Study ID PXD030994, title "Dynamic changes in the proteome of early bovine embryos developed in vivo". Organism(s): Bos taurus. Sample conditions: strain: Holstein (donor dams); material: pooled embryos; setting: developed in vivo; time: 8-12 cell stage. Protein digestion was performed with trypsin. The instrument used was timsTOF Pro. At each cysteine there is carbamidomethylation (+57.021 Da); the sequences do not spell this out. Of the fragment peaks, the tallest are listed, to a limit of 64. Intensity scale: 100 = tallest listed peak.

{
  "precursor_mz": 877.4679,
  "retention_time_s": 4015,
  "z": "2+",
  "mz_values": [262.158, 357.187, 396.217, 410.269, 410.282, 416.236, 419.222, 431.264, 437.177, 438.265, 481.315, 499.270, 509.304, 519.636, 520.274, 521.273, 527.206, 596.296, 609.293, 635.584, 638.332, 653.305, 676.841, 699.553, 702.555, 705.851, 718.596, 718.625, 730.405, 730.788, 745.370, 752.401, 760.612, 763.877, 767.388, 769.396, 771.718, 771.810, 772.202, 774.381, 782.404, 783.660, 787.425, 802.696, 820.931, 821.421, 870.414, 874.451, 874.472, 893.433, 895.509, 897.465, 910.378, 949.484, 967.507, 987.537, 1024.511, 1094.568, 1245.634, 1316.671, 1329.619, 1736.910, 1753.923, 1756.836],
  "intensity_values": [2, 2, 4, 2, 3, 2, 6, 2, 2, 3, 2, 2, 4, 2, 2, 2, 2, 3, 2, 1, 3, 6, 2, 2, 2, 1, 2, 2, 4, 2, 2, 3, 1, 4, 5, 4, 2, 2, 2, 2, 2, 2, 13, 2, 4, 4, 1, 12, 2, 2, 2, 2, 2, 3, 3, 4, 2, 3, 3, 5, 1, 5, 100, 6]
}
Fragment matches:
m/z 419.222: y4
m/z 520.274: y5
m/z 730.405: y7
m/z 787.425: y8
m/z 874.472: y9
m/z 987.537: y10
m/z 1245.634: y12
m/z 1316.671: y13
m/z 820.931: y16^2+
m/z 438.265: b4
m/z 509.304: b5
m/z 767.388: b7
m/z 967.507: b9
m/z 1024.511: b10
m/z 763.877: y15-NH3^2+
m/z 949.484: b9-H2O
m/z 1753.923: precursor
Candidate: LPQVAEEISGPLTSANK (prob. 0.99)
PTMs: none | Calculated mass: 1752.9258 Da | Precursor mass error: -2.6 ppm | Bonds covered: 9 of 16 | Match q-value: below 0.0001 | Protein match: Flotillin-1 (FLOT1, Q08DN8) | Taxon: Bos taurus | Residues the ladder does not order: P2-V4, P11-L12, S14-K17